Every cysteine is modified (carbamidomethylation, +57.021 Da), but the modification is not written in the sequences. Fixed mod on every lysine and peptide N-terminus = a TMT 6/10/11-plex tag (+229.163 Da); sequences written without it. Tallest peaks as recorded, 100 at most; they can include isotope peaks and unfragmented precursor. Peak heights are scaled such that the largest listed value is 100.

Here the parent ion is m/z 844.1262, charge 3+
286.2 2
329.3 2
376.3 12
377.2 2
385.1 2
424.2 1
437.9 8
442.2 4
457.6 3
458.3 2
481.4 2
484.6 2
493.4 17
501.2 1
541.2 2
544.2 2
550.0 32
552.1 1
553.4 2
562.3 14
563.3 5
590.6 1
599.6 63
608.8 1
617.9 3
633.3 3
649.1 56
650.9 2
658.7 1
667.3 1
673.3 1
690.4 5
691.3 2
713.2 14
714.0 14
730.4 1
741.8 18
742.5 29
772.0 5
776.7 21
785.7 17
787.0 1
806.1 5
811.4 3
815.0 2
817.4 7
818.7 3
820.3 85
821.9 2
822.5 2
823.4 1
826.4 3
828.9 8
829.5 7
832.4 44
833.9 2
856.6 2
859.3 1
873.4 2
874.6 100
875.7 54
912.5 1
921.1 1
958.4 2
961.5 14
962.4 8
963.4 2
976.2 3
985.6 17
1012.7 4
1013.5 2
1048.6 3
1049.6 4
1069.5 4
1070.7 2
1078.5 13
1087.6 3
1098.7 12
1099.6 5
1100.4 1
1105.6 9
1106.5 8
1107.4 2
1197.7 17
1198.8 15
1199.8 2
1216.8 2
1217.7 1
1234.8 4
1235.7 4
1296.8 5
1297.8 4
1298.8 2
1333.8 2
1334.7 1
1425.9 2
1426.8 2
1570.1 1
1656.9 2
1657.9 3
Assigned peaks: y1 at 376.3 | y2 at 562.3 | y4 at 690.4 | y6 at 874.6 | y6++ at 437.9 | y7 at 961.5 | y7++ at 481.4 | y8 at 1048.6 | y9 at 1105.6 | y9++ at 553.4 | y10 at 1234.8 | y10++ at 617.9 | b1 at 329.3 | b6 at 817.4 | b8 at 985.6 | b8++ at 493.4 | b9 at 1098.7 | b9++ at 550.0 | b10 at 1197.7 | b10++ at 599.6 | b11 at 1296.8 | b11++ at 649.1 | b12 at 1425.9 | b12++ at 713.2 | b13++ at 741.8 | b14++ at 785.7 | b15 at 1656.9 | b20++ at 1078.5 | y9-H2O at 1087.6 | b14-H2O++ at 776.7 | b15-H2O++ at 820.3 | b19-H2O++ at 976.2 | y1 isotope at 377.2 | y2 isotope at 563.3 | y4 isotope at 691.3 | y6 isotope at 875.7 | y7 isotope at 962.4 | b9 isotope at 1099.6 | y9 isotope at 1106.5 | b10 isotope at 1198.8 | b11 isotope at 1297.8 | b12 isotope at 1426.8
Peptide call: VTASDNPALVVEGSSPSGAWK (near certain, 99%)
Mods: only the fixed ones | Chemical formula: C106[13C]8H182N26[15N]2O36 | Theoretical neutral mass: 2529.3481 Da | Precursor error: +3.4 ppm | Intensity explained: 76% | Species: Paratrimastix pyriformis | Precursor neutral mass: 2529.357 Da

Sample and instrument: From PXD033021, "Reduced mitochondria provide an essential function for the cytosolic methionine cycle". Organism(s): Paratrimastix pyriformis. Sample details: material: cells; tmt channels: differential centrifugation subcellular fractions (LOPIT). The digesting enzyme was trypsin. Spectra were recorded on Orbitrap Fusion using CID fragmentation. MS2 resolution: low (0.5 m/z tolerance).